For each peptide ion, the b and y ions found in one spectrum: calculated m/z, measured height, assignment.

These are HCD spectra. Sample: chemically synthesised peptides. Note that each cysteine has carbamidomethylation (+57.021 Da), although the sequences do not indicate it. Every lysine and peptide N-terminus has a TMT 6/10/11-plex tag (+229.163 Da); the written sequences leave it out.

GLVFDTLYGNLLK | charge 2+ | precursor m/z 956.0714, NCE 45
287.19 84 b1
376.28 41 y1
400.28 100 b2
489.36 18 y2
499.34 54 b3
602.44 6 y3
646.41 14 b4
716.49 2 y4
761.44 63 b5
773.51 5 y5
862.49 20 b6
936.57 3 y6
975.57 7 b7
1138.63 2 b8
1195.66 1 b9
1309.70 2 b10

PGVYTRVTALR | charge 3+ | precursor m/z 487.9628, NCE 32
175.12 100 y1
230.65 3 y4²⁺
280.18 2 y5²⁺
288.20 6 y2
358.23 5 y6²⁺
359.24 14 y3
384.24 16 b2
408.76 5 y7²⁺
452.27 40 b6²⁺
460.29 44 y4
483.31 71 b3
490.29 4 y8²⁺
501.80 4 b7²⁺
539.82 4 y9²⁺
552.32 20 b8²⁺
559.36 47 y5
568.33 11 y10²⁺
587.84 83 b9²⁺
644.38 90 b10²⁺
646.38 32 b4
747.42 5 b5
1174.68 2 b9

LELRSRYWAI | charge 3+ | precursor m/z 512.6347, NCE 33
132.10 10 y1
203.14 6 y2
343.25 5 b1
371.24 4 b4²⁺
472.30 53 b2
476.26 20 y7²⁺
492.81 3 b6²⁺
532.80 100 y8²⁺
574.34 1 b7²⁺
597.32 1 y9²⁺
795.41 2 y6

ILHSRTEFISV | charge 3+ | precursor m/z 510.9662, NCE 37
118.09 18 y1
205.12 32 y2
297.20 2 b3²⁺
343.25 10 b1
418.77 4 b5²⁺
456.34 11 b2
469.29 3 b6²⁺
533.81 100 b7²⁺
607.35 80 b8²⁺
663.89 14 b9²⁺
707.41 5 b10²⁺
1066.62 3 b7
1213.69 4 b8

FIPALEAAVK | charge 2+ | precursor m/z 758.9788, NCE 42
376.28 30 y1
377.24 100 b1
475.34 16 y2
490.32 38 b2
546.38 13 y3
587.38 2 b3
617.42 12 y4
658.41 8 b4
746.46 7 y5
771.50 4 b5
859.55 5 y6
900.54 4 b6
930.58 3 y7
971.58 4 b7
1027.63 18 y8
1042.61 3 b8
1140.72 2 y9
1141.68 2 b9

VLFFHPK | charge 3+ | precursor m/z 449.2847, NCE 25
237.17 21 y2²⁺
305.70 9 y3²⁺
329.24 2 b1
376.28 7 y1
437.26 28 b5²⁺
442.32 4 b2
473.33 100 y2
589.39 20 b3
610.39 2 y3
736.46 58 b4
873.52 5 b5

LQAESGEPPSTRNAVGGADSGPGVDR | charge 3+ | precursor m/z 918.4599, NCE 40
175.12 64 y1
195.11 2 y3²⁺
290.15 5 y2
343.25 33 b1
389.21 2 y3
446.24 1 y4
471.31 33 b2
542.35 16 b3
543.29 11 y5
600.31 10 y6
636.30 5 y14²⁺
671.39 24 b4
687.34 100 y7
714.35 2 y15²⁺
741.89 3 b12²⁺
758.42 13 b5
764.88 2 y16²⁺
798.91 2 b13²⁺
802.37 5 y8
808.39 1 y17²⁺
815.45 23 b6
834.43 4 b14²⁺
856.92 4 y18²⁺
873.41 3 y9
883.97 4 b15²⁺
905.45 57 y19²⁺
930.43 6 y10
940.99 2 b17²⁺
944.49 70 b7
976.51 2 b18²⁺
987.45 25 y11
1034.02 18 b19²⁺
1041.54 3 b8
1041.99 9 y22²⁺
1077.53 2 b20²⁺
1086.52 12 y12
1106.05 7 b21²⁺
1106.51 12 y23²⁺
1142.03 6 y24²⁺
1157.55 12 y13
1183.08 3 b23²⁺
1206.06 5 y25²⁺
1271.60 12 y14
1290.13 5 b25²⁺